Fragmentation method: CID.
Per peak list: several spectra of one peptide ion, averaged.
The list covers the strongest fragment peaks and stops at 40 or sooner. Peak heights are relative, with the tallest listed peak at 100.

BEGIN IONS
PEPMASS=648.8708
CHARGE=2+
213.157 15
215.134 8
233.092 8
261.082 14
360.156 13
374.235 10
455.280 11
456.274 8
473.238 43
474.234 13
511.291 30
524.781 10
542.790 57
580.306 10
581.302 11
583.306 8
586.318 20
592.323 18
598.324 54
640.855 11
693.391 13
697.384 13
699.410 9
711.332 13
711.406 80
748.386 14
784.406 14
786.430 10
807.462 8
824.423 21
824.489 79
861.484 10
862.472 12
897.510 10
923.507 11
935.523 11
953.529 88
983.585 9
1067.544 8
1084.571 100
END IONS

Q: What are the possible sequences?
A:
* LVMEILSHINK: high, 99%

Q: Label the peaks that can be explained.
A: 213.157 b2 | 360.156 int(VME) | 374.235 y3 | 473.238 b4 | 474.234 b4 13C | 511.291 y4 | 542.790 y9++ | 581.302 y5-NH3 | 586.318 b5 | 592.323 y10++ | 598.324 y5 | 693.391 y6-H2O | 699.410 b6 | 711.406 y6 | 786.430 b7 | 807.462 y7-NH3 | 824.489 y7 | 935.523 y8-H2O | 953.529 y8 | 1067.544 y9-NH3 | 1084.571 y9

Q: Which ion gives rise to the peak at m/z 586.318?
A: The signal at m/z 586.318 corresponds to b5, namely the first 5 residues (LVMEI), charge 1+.

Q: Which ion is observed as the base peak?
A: The ion y9 gives the peak at m/z 1084.571; it corresponds to the last 9 residues (MEILSHINK), charge 1+.